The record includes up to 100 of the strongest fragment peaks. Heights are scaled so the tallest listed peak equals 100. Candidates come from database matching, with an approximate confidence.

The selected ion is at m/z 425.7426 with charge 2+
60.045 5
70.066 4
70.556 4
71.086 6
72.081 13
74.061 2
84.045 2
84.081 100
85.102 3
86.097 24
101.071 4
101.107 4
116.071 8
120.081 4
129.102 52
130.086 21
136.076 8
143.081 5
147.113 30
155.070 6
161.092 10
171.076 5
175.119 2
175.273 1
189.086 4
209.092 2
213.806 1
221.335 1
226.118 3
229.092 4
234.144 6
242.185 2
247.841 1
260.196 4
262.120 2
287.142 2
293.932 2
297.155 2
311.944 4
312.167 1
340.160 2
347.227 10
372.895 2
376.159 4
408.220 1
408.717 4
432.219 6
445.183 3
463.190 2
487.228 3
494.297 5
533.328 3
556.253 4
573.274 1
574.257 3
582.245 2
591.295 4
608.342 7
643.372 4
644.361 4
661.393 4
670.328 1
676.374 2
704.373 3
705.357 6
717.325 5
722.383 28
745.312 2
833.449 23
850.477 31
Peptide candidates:
- KNNFSLK [near certain]
Chemical formula: C38H63N11O11 | Calculated monoisotopic mass: 849.4709 Da | Precursor mass error: -0.2 ppm | Matched intensity: 67% | Backbone bonds with an ion: 6 of 6 | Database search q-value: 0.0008 | From protein: TonB-linked outer membrane protein, SusC/RagA family (SAMN05444388_103393, A0A1M5LAZ5) | Protein positions: 400-406 | Stretches of unproven order: none
Peak labels: y(1) = 147.113, y(2) = 260.196, y(3) = 347.227, y(4) = 494.297, y(5) = 608.342, y(6) = 722.383, b(5) = 591.295, b(6) = 704.373, y(1)-18 = 129.102, y(1)-17 = 130.086, y(2)-18 = 242.185, y(6)-17 = 705.357, b(2)-17 = 226.118, b(3)-17 = 340.160, b(4)-17 = 487.228, b(5)-18 = 573.274, b(5)-17 = 574.257, b(5)-18^2 = 287.142, a(1) = 101.107, a(6) = 676.374, precursor = 850.477, internal NNF = 376.159, internal NNFS = 463.190, imm S = 60.045, imm K-17 = 84.081, imm L/I = 86.097, imm F = 120.081

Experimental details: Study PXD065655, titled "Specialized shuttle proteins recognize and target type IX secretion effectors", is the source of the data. organism=Flavobacterium johnsoniae. Sample details: strain: CJ1827 (streptomycin-resistant derivative of ATCC 17061); material: cell lysate; medium: Casitone Yeast Extract (CYE); extract: anti-GFP co-immunoprecipitation after DSSO cross-linking. Peptides were produced with trypsin as the protease. Acquisition instrument: Q Exactive Plus. Where isotope peaks gave a fragment's charge, it was converted to its singly charged m/z.